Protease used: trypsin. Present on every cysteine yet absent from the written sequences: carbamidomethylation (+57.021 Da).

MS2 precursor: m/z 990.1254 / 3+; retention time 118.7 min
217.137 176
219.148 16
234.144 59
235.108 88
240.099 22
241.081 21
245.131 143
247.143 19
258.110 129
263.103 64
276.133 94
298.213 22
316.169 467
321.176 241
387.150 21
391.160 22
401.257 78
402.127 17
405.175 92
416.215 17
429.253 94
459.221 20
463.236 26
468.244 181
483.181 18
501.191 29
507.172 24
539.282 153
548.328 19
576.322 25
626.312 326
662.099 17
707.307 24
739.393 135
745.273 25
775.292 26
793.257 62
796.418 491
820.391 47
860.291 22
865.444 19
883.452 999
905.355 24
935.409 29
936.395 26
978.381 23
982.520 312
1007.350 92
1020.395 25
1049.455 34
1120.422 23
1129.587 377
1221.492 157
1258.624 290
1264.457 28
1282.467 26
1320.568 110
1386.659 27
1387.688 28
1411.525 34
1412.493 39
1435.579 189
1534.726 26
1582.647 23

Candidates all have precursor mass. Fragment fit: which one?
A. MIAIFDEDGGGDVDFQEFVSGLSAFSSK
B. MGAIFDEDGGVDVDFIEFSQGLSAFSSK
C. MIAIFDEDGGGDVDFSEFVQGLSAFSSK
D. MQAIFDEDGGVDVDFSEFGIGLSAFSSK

Answer: A

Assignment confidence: 99%
Peaks accounted for: y9 = 883.452, y8 = 796.418, b3 = 316.169, y11 = 1129.587, y6 = 626.312, y10 = 982.520, y12 = 1258.624, y3 = 321.176, b14 = 1435.579, y4 = 468.244, a2 = 217.137, b12 = 1221.492, y5 = 539.282, b2 = 245.131, y7 = 739.393, internal QE = 258.110, b13 = 1320.568, b4 = 429.253, internal FQ = 276.133, internal FQE = 405.175, internal FS = 235.108, a4 = 401.257, internal FD = 263.103, y2 = 234.144, b7 = 820.391, b10 = 1049.455, b8 = 935.409, b5 = 576.322, internal FDED = 507.172, b15 = 1582.647, internal IAI = 298.213, internal DFQ = 391.160, internal QE-H2O = 240.099, internal GDVD = 387.150, y9-H2O = 865.444, internal FV = 247.143, a5 = 548.328, internal FV-CO = 219.148